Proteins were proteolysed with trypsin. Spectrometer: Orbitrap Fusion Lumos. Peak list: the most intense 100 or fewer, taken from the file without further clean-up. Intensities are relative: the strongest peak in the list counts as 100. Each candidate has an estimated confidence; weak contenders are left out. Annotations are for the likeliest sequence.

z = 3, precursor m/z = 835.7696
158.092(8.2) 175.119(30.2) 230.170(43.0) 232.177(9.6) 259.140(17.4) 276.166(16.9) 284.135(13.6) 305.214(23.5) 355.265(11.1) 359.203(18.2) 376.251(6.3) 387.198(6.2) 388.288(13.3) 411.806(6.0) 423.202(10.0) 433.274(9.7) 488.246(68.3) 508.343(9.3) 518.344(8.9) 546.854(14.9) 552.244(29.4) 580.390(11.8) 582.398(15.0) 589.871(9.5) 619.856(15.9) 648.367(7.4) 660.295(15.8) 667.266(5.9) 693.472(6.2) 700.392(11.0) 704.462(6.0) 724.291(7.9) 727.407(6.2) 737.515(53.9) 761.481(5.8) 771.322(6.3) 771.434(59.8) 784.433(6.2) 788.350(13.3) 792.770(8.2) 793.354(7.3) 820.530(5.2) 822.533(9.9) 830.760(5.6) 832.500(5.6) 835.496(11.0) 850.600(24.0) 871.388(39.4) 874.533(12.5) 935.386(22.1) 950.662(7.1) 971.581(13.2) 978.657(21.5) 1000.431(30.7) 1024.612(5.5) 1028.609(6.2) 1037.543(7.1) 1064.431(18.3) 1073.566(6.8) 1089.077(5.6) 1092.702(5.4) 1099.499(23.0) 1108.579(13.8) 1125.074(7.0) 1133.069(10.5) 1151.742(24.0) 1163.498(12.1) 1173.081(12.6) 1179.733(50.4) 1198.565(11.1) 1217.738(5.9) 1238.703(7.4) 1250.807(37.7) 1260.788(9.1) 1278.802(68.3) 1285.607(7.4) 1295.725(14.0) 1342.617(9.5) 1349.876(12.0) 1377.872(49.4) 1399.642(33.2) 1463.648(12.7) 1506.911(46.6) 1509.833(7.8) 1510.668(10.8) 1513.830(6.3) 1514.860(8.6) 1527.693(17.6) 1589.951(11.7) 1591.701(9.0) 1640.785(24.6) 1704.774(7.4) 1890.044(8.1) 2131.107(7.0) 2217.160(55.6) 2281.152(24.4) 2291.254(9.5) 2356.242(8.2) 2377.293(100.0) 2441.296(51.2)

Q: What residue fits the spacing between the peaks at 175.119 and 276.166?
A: Gap of 101.047 observed, consistent with residue mass 101.048 for threonine (T).

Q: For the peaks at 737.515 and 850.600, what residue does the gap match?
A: A residue mass of 113.084, that of leucine or isoleucine (L/I), matches the observed gap of 113.085.

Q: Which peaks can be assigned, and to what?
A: 175.119 is y1, 276.166 is y2, 423.202 is y3, 552.244 is y4, 667.266 is y5, 724.291 is y6, 737.515 is b1, 850.600 is b2, 978.657 is b3, 518.344 is b4++, 1092.702 is b5, 546.854 is b5++, 1179.733 is b6, 1278.802 is b7, 1377.872 is b8, 1506.911 is b9, 158.092 is y1-NH3, 259.140 is y2-NH3, 359.203 is y3-CH4SO, 488.246 is y4-CH4SO, 660.295 is y6-CH4SO, 788.350 is y7-CH4SO, 935.386 is y8-CH4SO, 1064.431 is y9-CH4SO, 1163.498 is y10-CH4SO, 1463.648 is y14-CH4SO, 1591.701 is y15-CH4SO, 1704.774 is y16-CH4SO, 1260.788 is b7-H2O, 1589.951 is b10-CH4SO, 1890.044 is b13-CH4SO, 950.662 is a3, 1151.742 is a6, 1250.807 is a7, 1349.876 is a8, 305.214 is cleaved tag

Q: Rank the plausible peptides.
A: (tmtpro)-K(tmtpro)IQGGSVVEM(ox)QGDEM(ox)TR
Conf.: secure, 99%

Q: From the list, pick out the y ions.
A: y1, y2, y3, y4, y5 and y6.

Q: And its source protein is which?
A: Isocitrate dehydrogenase [NADP] cytoplasmic (Idh1, O88844), residues 4 to 20.